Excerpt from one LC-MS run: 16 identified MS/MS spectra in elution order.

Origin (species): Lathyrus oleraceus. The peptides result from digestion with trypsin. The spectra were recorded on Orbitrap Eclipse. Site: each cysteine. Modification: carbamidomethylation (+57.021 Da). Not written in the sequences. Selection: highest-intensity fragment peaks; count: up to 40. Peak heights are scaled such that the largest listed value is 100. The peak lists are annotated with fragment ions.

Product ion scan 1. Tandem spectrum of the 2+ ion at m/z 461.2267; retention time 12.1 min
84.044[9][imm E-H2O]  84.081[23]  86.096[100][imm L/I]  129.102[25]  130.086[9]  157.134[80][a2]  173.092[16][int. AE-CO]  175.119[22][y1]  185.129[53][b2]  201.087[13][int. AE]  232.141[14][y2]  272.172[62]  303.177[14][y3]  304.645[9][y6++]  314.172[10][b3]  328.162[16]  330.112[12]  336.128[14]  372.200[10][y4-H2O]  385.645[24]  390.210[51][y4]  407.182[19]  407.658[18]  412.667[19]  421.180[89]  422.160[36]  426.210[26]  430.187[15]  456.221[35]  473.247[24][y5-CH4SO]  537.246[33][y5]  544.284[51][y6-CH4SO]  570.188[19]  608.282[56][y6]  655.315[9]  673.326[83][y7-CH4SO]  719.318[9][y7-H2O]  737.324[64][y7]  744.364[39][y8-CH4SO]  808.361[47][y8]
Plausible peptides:
- LAEAM(+15.99)SAGR, probability 0.99
Elemental formula: C36H64N12O14S | Monoisotopic mass: 920.4386 Da | Matched intensity: 63% | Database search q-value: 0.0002

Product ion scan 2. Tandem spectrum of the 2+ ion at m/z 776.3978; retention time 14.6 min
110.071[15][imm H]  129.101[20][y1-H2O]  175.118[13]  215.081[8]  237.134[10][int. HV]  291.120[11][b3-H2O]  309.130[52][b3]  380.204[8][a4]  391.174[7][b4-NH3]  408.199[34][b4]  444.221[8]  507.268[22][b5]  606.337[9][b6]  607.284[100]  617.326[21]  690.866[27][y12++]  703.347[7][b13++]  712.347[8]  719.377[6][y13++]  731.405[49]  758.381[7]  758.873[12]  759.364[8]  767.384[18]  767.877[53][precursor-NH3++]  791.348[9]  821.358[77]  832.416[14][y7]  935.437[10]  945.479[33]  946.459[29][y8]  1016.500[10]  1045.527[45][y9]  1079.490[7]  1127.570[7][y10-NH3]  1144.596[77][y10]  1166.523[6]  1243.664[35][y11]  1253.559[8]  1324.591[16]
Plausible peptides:
- NGHVVVNGVERDEK, probability 0.99
Elemental formula: C64H106N22O23 | Monoisotopic mass: 1550.7801 Da | Matched intensity: 53% | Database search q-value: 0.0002

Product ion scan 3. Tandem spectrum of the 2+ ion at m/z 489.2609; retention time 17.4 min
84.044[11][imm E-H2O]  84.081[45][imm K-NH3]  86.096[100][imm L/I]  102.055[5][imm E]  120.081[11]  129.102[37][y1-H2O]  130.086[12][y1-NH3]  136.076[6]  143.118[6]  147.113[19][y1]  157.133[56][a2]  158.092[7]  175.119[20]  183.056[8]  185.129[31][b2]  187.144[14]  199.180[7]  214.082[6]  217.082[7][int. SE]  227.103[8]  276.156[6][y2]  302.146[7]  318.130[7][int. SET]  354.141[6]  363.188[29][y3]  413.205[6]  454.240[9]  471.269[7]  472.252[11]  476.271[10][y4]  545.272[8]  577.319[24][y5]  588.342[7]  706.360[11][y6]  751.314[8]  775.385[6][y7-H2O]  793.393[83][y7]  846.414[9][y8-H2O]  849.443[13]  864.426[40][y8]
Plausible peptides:
- LASETISEK, probability 0.99
Elemental formula: C41H72N10O17 | Monoisotopic mass: 976.5077 Da | Matched intensity: 76% | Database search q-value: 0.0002

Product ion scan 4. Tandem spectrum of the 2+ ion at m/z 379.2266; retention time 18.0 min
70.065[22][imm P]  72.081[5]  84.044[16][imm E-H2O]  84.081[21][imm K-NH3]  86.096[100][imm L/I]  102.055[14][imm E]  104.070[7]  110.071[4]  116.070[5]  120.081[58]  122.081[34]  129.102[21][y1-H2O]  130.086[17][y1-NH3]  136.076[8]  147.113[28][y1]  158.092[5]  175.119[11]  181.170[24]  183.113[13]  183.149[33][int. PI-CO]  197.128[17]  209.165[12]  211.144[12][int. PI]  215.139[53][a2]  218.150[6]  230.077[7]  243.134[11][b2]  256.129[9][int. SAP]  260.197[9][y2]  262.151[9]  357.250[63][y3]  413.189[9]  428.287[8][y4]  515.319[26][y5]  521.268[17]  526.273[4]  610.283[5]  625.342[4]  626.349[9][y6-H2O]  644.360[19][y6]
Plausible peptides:
- LESAPIK, probability 0.99
Elemental formula: C34H60N8O11 | Monoisotopic mass: 756.4382 Da | Matched intensity: 65% | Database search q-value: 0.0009

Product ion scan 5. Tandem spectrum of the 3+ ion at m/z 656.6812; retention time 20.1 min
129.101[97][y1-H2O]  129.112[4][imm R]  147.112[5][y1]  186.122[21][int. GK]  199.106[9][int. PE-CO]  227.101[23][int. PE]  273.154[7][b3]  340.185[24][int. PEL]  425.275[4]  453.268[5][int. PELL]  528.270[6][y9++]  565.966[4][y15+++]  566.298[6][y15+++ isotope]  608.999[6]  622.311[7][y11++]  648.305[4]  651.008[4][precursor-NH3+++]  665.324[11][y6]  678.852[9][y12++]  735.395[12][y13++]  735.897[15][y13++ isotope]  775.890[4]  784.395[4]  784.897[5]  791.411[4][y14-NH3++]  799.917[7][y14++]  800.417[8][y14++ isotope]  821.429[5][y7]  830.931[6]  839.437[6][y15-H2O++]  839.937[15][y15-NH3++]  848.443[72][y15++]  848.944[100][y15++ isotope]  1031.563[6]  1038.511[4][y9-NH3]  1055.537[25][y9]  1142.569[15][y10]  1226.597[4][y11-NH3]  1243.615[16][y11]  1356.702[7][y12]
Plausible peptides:
- SGKPELLTSPHRPYGSNK, probability 0.99
Elemental formula: C86H138N26O27 | Monoisotopic mass: 1967.0225 Da | Matched intensity: 93% | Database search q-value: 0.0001

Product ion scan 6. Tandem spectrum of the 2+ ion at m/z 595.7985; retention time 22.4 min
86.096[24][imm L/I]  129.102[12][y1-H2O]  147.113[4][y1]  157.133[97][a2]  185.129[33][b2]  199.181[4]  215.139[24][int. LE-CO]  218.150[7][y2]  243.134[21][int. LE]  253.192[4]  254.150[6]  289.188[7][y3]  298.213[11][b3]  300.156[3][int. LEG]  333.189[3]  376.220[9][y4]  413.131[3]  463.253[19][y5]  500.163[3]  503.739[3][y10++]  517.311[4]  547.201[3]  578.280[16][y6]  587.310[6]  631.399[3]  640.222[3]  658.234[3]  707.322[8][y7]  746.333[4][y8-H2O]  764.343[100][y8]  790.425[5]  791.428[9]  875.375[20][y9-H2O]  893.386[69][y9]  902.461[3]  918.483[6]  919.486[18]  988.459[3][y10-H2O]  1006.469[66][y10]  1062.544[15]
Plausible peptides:
- AILEGEDSSAAK, probability 0.99
Elemental formula: C49H83N13O21 | Monoisotopic mass: 1189.5826 Da | Matched intensity: 85% | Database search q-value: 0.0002

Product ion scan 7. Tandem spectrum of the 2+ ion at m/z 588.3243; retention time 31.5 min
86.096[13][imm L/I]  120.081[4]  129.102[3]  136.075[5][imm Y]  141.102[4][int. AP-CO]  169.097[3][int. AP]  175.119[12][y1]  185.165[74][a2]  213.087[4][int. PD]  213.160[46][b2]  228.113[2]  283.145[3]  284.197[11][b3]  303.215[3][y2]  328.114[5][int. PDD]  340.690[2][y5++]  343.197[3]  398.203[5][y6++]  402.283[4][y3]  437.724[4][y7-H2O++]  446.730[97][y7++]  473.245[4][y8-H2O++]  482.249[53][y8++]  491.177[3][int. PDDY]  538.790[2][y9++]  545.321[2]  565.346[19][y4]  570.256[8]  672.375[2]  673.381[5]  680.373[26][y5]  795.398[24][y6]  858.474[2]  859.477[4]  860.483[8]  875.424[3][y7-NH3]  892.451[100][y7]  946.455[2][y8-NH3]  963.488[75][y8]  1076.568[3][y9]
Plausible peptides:
- VIAPDDYVKR, probability 0.99
Elemental formula: C53H86N14O16 | Monoisotopic mass: 1174.6346 Da | Matched intensity: 93% | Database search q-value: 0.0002

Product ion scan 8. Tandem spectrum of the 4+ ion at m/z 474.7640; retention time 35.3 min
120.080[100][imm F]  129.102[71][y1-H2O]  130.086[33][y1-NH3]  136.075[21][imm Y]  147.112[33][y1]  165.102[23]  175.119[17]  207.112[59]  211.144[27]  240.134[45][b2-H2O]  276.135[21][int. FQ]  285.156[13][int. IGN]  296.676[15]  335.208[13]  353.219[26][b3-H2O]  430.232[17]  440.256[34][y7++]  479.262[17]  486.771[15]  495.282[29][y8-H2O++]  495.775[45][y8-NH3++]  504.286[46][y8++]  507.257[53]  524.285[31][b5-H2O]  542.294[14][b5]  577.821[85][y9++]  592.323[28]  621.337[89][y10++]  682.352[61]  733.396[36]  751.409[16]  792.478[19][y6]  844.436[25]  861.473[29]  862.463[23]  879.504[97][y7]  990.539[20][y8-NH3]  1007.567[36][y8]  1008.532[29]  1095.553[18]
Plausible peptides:
- EKIGNLSFQSYRPTKK, probability 0.90
Elemental formula: C85H138N24O25 | Monoisotopic mass: 1895.0265 Da | Matched intensity: 64% | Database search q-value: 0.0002

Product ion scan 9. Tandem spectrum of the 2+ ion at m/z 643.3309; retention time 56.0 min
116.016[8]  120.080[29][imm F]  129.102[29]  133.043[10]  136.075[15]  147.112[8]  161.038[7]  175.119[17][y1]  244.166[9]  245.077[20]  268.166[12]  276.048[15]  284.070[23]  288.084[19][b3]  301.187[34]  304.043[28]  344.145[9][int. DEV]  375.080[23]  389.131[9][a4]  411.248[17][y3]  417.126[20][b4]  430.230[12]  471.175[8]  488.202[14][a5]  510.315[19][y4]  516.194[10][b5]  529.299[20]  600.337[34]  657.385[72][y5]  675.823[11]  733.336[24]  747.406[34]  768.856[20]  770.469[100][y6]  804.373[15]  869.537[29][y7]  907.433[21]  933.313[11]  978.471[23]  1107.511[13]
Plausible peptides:
- GDDEVIFVHVR, probability 0.99
Elemental formula: C57H88N16O18 | Monoisotopic mass: 1284.6463 Da | Matched intensity: 43% | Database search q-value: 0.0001

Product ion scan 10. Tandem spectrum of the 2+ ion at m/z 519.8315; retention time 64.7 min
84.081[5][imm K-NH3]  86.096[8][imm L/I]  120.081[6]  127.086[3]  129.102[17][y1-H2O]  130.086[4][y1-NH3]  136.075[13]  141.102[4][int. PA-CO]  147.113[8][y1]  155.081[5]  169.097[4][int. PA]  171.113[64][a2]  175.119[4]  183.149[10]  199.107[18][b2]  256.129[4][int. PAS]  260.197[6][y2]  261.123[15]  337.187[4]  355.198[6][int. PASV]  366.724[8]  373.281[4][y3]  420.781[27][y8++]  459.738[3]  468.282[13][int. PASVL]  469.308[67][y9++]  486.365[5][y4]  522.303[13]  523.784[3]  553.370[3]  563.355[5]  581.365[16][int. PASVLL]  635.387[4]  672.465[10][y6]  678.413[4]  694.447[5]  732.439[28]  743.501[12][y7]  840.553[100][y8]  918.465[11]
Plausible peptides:
- TPPASVLLLK, probability 0.99
Elemental formula: C49H87N11O13 | Monoisotopic mass: 1037.6485 Da | Matched intensity: 73% | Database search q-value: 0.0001

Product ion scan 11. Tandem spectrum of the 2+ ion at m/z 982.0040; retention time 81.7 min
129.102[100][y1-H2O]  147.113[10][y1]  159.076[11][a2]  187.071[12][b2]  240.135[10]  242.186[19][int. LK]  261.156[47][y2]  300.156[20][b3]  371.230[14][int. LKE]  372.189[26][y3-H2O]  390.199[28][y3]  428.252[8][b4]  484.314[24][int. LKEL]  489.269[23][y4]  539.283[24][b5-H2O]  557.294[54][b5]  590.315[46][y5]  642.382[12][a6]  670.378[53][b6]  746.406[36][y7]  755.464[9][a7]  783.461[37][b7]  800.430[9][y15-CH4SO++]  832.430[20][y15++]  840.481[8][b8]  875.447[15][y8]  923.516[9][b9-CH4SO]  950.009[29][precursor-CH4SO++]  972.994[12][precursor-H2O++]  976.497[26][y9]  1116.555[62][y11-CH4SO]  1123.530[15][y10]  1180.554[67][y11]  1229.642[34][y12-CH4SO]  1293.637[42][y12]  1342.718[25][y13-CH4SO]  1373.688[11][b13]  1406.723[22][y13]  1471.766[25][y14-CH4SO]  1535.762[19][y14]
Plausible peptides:
- DALKELLGM(+15.99)TEGVTVENK, probability 0.99
Elemental formula: C83H143N21O31S | Monoisotopic mass: 1961.9980 Da | Matched intensity: 99% | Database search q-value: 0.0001

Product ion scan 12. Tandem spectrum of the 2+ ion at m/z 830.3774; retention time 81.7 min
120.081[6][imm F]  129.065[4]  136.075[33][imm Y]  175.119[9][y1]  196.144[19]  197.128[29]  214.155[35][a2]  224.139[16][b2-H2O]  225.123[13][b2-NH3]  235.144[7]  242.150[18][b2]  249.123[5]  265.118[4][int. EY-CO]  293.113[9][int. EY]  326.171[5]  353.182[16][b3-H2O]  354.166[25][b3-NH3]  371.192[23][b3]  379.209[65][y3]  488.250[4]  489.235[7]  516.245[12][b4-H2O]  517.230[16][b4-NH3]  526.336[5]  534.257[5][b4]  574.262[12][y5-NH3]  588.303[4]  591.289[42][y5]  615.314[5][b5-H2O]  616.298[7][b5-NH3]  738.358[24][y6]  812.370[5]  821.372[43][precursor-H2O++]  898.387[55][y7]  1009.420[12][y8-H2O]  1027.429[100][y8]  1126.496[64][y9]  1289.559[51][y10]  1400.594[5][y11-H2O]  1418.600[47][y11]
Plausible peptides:
- QLEYVECFPDGFR, probability 0.99
Elemental formula: C75H106N18O23S | Monoisotopic mass: 1658.7399 Da | Matched intensity: 89% | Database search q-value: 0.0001

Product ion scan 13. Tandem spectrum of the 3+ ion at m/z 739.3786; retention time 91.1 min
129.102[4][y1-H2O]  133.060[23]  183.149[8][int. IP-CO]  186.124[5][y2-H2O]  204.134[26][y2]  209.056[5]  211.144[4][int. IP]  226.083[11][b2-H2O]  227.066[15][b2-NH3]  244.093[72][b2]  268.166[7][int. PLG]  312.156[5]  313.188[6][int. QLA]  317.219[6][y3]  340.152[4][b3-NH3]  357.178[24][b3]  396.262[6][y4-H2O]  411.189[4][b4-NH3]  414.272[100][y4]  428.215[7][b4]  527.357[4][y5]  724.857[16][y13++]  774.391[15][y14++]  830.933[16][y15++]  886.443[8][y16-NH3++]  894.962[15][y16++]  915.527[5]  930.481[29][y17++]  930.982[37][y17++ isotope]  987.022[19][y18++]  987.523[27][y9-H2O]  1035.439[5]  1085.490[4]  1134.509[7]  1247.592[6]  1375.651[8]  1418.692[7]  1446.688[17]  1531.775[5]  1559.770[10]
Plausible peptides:
- DQLAQLVGDRDDDFTIPLGK, probability 0.99
Elemental formula: C96H154N26O34 | Monoisotopic mass: 2215.1121 Da | Matched intensity: 82% | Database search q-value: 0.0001

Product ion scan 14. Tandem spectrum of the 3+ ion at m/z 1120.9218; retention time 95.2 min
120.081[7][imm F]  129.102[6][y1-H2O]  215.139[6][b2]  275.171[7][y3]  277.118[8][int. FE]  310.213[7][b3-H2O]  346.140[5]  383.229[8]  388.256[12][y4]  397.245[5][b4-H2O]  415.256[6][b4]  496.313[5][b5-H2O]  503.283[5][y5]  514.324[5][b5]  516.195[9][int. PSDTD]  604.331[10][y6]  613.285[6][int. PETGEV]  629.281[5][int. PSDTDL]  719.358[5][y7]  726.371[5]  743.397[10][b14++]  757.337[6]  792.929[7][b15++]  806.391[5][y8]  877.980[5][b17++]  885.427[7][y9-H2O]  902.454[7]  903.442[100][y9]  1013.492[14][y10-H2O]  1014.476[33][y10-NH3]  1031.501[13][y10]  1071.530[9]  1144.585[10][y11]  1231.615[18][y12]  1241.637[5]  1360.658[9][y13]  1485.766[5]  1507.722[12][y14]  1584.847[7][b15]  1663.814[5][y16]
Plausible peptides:
- ITLSVTQTKPETGEVIGVFESIQPSDTDLGAK, probability 0.99
Elemental formula: C147H242N36O53 | Monoisotopic mass: 3359.7348 Da | Matched intensity: 88% | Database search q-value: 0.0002

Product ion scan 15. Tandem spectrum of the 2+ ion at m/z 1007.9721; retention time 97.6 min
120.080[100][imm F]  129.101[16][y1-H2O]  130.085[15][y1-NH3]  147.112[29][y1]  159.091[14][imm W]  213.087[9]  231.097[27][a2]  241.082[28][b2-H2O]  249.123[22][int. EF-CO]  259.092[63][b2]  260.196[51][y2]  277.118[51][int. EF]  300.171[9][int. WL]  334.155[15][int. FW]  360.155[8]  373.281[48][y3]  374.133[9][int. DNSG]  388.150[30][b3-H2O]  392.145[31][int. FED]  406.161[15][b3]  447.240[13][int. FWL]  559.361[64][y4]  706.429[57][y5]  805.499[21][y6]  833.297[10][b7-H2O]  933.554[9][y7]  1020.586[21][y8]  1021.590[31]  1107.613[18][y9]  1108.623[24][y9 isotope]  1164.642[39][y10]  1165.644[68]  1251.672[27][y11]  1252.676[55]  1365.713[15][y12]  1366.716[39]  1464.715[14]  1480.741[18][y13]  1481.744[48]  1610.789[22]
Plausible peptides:
- EEFEDNSGSSQVFWLLK, probability 0.99
Elemental formula: C91H131N21O31 | Monoisotopic mass: 2013.9320 Da | Matched intensity: 76% | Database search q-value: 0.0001

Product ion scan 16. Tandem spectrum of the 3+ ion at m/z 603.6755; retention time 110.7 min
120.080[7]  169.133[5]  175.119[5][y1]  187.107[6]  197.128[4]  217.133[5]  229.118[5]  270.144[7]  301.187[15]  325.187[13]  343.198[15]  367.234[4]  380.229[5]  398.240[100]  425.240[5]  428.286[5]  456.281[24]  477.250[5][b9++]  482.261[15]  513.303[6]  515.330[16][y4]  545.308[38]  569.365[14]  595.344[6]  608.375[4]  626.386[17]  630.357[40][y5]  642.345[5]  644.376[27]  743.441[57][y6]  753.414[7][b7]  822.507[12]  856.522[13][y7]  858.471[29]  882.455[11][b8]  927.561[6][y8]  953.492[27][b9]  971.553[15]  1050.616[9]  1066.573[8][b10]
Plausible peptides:
- DPVKLEAEALLDNLIR, probability 0.90
Elemental formula: C80H137N21O26 | Monoisotopic mass: 1808.0044 Da | Matched intensity: 32% | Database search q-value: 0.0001